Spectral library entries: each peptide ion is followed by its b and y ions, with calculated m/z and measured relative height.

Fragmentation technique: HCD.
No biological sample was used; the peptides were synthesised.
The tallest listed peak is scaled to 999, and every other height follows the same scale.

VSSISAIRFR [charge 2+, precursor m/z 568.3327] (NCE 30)
175.119|701[y1] 187.108|361[b2] 274.140|223[b3] 322.187|181[y2] 331.708|64[y5 2+] 375.224|117[y6 2+] 387.224|32[b4] 431.767|223[y7 2+] 475.283|638[y8 2+] 478.288|85[y3]
518.799|999[y9 2+] 545.293|32[b6] 591.373|149[y4] 662.410|170[y5] 749.442|659[y6] 814.478|266[b8] 862.526|106[y7] 949.558|234[y8] 961.547|276[b9] 1036.590|159[y9]

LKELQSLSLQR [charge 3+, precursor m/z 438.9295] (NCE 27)
175.119|60[y1] 208.634|20[y3 2+] 242.186|30[b2] 252.150|40[y4 2+] 303.178|150[y2] 306.689|20[b5 2+] 308.692|20[y5 2+] 350.205|30[b6 2+] 371.229|30[b3] 416.262|190[y3]
484.313|20[b4] 503.294|999[y4] 601.349|50[y10 2+] 612.372|20[b5] 616.378|100[y5] 699.404|110[b6] 703.410|150[y6]

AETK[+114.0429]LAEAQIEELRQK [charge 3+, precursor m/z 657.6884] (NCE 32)
147.113|50[y1] 201.087|460[b2] 275.171|30[y2] 302.135|60[b3] 337.203|30[y5 2+] 401.725|60[y6 2+] 431.272|130[y3] 458.267|100[y7 2+] 464.740|20[b8 2+] 522.296|40[y8 2+]
544.273|40[b4] 544.357|260[y4] 557.814|200[y9 2+] 585.312|50[b10 2+] 622.336|180[y10 2+] 649.833|50[b11 2+] 657.357|200[b5] 657.854|509[y11 2+] 673.399|380[y5] 714.396|589[y12 2+]
728.394|110[b6] 802.442|999[y6] 835.465|210[y13 2+] 857.436|150[b7] 885.989|260[y14 2+] 915.526|629[y7] 928.473|50[b8] 1043.584|190[y8] 1056.532|80[b9] 1114.621|170[y9]
1243.664|110[y10] 1314.701|160[y11] 1427.785|90[y12]

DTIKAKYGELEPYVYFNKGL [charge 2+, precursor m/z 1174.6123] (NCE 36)
217.082|470[b2] 317.218|999[y3] 330.166|170[b3] 431.261|480[y4] 458.261|200[b4] 529.298|999[b5] 560.306|70[b10 2+] 578.330|320[y5] 624.827|110[b11 2+] 657.393|190[b6]
673.354|200[b12 2+] 741.393|519[y6] 754.885|220[b13 2+] 804.419|140[b14 2+] 820.456|280[b7] 840.461|140[y7] 877.478|90[b8] 1003.525|50[y8] 1006.520|130[b9] 1080.554|60[b18 2+]
1100.578|460[y9] 1109.065|30[b19 2+] 1119.604|190[b10] 1229.620|70[y10] 1248.647|470[b11] 1508.763|40[b13] 1528.768|30[y13] 1607.832|30[b14]

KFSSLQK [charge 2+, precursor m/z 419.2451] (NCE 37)
147.113|999[y1] 275.171|179[y2] 276.171|103[b2] 363.203|26[b3] 388.255|77[y3] 450.235|51[b4] 475.287|103[y4] 562.320|333[y5] 563.319|103[b5] 691.377|26[b6]
709.388|205[y6]

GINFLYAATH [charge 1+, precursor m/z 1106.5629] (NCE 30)
156.077|739[y1] 257.124|519[y2] 285.156|909[b3] 328.162|589[y3] 399.199|999[y4] 432.224|749[b4] 545.308|370[b5] 562.262|899[y5] 675.346|300[y6]

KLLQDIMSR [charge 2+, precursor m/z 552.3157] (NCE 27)
175.119|60[y1] 242.186|160[b2] 262.151|50[y2] 355.270|110[b3] 393.191|70[y3] 431.726|40[y7 2+] 483.329|10[b4] 488.268|20[y8 2+] 506.276|220[y4] 598.356|120[b5]
621.302|280[y5] 711.440|20[b6] 749.361|410[y6] 842.480|40[b7] 862.445|999[y7] 929.512|40[b8] 975.529|619[y8]

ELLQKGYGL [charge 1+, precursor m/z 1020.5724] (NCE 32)
243.134|579[b2] 356.218|270[b3] 484.277|180[b4] 537.303|999[y5] 612.372|50[b5] 665.362|190[y6] 669.393|340[b6] 778.446|130[y7] 832.456|260[b7] 889.478|80[b8]

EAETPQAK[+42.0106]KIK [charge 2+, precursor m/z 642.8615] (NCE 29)
147.113|110[y1] 201.087|140[b2] 260.197|50[y2] 330.130|150[b3] 388.292|50[y3] 427.777|460[y7 2+] 431.177|90[b4] 478.300|250[y8 2+] 542.822|120[y9 2+] 558.397|50[y4]
578.340|90[y10 2+] 629.434|110[y5] 757.493|60[y6] 854.546|999[y7] 897.431|20[b8] 955.594|190[y8] 1084.636|120[y9] 1138.610|50[b10]